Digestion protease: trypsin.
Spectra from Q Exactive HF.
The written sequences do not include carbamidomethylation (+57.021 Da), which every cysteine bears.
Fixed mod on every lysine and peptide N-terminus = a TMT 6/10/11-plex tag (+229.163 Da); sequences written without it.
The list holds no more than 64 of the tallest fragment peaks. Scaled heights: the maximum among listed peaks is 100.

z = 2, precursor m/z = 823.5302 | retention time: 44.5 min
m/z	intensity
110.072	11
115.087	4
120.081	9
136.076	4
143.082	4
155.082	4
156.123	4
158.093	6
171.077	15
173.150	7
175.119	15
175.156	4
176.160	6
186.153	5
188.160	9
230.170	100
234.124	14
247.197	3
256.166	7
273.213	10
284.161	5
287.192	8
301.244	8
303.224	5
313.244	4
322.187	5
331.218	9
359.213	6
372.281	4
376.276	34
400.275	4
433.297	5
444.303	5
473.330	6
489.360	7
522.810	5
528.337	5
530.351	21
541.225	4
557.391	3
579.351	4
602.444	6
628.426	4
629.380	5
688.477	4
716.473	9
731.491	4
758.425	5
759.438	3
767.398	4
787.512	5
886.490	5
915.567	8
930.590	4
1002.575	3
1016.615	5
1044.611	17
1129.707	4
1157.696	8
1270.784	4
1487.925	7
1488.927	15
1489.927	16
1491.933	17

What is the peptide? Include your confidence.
{"EKAQELLK": "99%"}

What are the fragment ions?
mz,ion
230.17,intact tag
331.22,a1
359.21,b1
376.28,y1
489.36,y2
522.81,b5++
579.35,b6++
602.44,y3
688.48,a2
716.47,b2
731.49,y4
787.51,b3
915.57,b4
930.59,y6
1016.62,a5
1044.61,b5
1129.71,a6
1157.70,b6
1270.78,b7

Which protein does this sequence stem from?
Ryanodine receptor 1 (Ryr1, E9PZQ0), residues 2922 to 2929.

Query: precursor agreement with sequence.
By calculation the m/z is 823.5264, which means an error of +4.6 ppm.

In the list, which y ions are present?
y1, y2, y3, y4 and y6.

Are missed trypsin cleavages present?
It contains 1, located after K2.